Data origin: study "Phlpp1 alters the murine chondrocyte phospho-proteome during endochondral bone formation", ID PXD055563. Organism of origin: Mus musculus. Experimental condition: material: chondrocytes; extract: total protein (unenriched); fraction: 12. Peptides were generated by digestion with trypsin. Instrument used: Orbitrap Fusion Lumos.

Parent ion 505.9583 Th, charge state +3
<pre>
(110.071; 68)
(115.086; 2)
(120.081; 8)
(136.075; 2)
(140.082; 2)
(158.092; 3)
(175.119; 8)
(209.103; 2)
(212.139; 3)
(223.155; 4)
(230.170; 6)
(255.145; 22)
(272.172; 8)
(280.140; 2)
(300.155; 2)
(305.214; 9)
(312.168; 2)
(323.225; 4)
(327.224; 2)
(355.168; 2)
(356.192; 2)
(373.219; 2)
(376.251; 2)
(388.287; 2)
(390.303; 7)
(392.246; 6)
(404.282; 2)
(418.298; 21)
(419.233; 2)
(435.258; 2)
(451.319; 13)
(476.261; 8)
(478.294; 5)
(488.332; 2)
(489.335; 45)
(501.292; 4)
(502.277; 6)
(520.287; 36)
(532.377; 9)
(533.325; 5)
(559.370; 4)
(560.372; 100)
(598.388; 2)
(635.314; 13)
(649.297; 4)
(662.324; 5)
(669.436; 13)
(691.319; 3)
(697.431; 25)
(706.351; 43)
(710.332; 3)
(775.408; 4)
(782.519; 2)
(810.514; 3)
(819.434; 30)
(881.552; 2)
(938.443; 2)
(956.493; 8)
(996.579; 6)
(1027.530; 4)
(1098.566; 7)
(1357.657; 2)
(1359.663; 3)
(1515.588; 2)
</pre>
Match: [TMTpro]-IAAHLADFTPR
Certainty: near certain, 99%
Chemical formula: C63[13C]7H111N17[15N]2O18
Calculated monoisotopic mass: 1514.8530 Da
Explained intensity: 82%
Protein match: DnaJ heat shock protein family (Hsp40) member C13 (Dnajc13, D4AFX7)
Location: 1220-1230
Precursor neutral mass: 1514.853 Da
Marked peaks:
560.372,b3
110.071,imm H
489.335,b2
706.351,y6
520.287,y4
819.434,y7
697.431,b4
255.145,y2-NH3
418.298,b1
635.314,y5
669.436,a4
305.214,cleaved tag
532.377,a3
175.119,y1
120.081,imm F
272.172,y2
956.493,y8
390.303,a1
1098.566,y10
996.579,b7
502.277,y4-H2O
1027.530,y9
810.514,b5
158.092,y1-NH3
356.192,y3-NH3
300.155,internal LAD
373.219,y3
209.103,internal AH
881.552,b6
280.140,internal AAH
782.519,a5